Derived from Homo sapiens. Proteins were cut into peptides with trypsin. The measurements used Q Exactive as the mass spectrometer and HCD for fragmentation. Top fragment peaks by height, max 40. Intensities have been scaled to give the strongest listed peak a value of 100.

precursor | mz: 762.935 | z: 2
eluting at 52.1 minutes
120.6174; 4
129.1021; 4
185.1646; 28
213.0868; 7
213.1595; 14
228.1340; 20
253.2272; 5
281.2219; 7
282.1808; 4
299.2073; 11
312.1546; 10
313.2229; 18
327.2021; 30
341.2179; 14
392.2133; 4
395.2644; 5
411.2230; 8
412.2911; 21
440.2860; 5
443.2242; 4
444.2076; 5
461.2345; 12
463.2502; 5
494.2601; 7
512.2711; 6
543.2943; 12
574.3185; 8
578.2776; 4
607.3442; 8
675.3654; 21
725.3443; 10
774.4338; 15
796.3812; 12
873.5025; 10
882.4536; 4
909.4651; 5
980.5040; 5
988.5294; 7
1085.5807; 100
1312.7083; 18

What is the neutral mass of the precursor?
1523.855 Da, found by subtracting 1.00728 from the m/z and multiplying the difference by 2.

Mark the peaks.
y4 461.23
y5 +I 574.32
y6 +T 675.37
y7 +V 774.43
y8 +V 873.50
y9 +D 988.53
y10 +P 1085.58
y10^2 543.29
y13 +GGL 1312.71
b2 +VL 213.16
b4 +GG 327.20
b5 +L 440.29
y1-H2O 129.10
y4-H2O 443.22
y4-NH3 444.21
a2 185.16
a4 299.21
a5 412.29
PD internal 213.09
LGG internal 228.13
PDV internal 312.15
LGGL internal 341.22
PDVV internal 411.22
PDVVT internal 512.27

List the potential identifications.
VLGGLPDVVTIQEGK
Chance of being right: 99%

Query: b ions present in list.
b2, b4 and b5.